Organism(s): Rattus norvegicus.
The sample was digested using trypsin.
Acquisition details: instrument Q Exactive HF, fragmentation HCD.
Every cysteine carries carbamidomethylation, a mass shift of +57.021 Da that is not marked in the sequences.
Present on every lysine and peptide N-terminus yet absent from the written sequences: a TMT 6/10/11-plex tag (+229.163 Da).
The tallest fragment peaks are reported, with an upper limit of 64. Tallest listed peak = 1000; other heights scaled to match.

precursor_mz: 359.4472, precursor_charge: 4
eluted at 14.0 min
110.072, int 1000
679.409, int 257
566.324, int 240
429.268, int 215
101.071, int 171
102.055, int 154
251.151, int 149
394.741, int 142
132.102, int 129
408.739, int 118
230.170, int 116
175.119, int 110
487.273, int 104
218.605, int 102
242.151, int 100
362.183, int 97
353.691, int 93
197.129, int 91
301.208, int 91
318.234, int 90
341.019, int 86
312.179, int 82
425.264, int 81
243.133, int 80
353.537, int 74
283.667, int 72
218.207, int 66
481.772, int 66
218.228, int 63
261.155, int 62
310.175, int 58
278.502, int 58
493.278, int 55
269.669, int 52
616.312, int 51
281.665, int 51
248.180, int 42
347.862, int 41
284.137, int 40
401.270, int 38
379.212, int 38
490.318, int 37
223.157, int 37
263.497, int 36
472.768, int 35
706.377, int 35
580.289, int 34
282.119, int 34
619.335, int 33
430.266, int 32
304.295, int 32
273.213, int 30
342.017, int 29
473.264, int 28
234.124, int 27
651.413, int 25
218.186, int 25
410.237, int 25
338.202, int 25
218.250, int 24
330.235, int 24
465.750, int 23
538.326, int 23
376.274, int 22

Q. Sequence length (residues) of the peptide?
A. Residue count: 10.

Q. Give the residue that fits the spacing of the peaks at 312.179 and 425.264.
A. Measured gap 113.085 versus residue mass 113.084: a match to leucine or isoleucine (L/I).

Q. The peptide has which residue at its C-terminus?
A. The residue is arginine (R).

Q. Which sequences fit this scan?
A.
* QEEISGHLHR | very strong

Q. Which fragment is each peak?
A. {"imm H": 110.072, "imm Q": 101.071, "imm E": 102.055, "cleaved tag": 230.170, "y1+": 175.119, "b2+": 487.273, "y6++": 353.691, "y2+": 312.179, "y3+": 425.264, "y5++": 310.175, "b3+": 616.312, "y4++": 281.665, "y6+": 706.377, "internal SGH": 282.119, "y7++": 410.237, "a1+": 330.235, "y8-H2O++": 465.750}